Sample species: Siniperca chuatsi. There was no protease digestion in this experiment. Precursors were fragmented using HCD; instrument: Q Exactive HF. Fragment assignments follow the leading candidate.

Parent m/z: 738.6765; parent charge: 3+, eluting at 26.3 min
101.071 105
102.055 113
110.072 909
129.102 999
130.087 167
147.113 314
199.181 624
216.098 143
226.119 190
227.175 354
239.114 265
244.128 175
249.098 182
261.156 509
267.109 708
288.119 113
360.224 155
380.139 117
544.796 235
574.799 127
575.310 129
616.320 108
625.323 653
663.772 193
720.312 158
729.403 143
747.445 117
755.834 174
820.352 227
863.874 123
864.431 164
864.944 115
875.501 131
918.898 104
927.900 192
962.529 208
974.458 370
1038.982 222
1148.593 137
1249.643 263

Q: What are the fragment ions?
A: 147.113 -> y1 +K | 261.156 -> y2 +N | 360.224 -> y3 +V | 575.310 -> y5 +SQ | 974.458 -> y17^2 | 1038.982 -> y18^2 +E | 267.109 -> b2 +HE | 663.772 -> b11^2 | 720.312 -> b12^2 +I | 755.834 -> b13^2 +A | 820.352 -> b14^2 +E | 863.874 -> b15^2 +S | 927.900 -> b16^2 +Q | 129.102 -> y1-H2O | 130.087 -> y1-NH3 | 244.128 -> y2-NH3 | 249.098 -> b2-H2O | 380.139 -> b3-H2O | 918.898 -> b16-H2O^2 | 239.114 -> a2 | 216.098 -> SQ internal | 288.119 -> AES internal | 101.071 -> imm(Q) | 102.055 -> imm(E) | 110.072 -> imm(H)

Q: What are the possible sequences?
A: HEMEEAQERADIAESQVNK, probability 0.99

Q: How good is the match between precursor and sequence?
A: That is an error of +2.6 ppm, since the calculated m/z is 738.6746.

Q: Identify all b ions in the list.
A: b2, b11, b12, b13, b14, b15 and b16.

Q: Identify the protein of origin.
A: Fast skeletal muscle myosin heavy chain isoform 2 (G0YU49), residues 1904 to 1922; number of other genes with the same peptide: 3.

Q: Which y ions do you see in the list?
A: y1, y2, y3, y5, y17 and y18.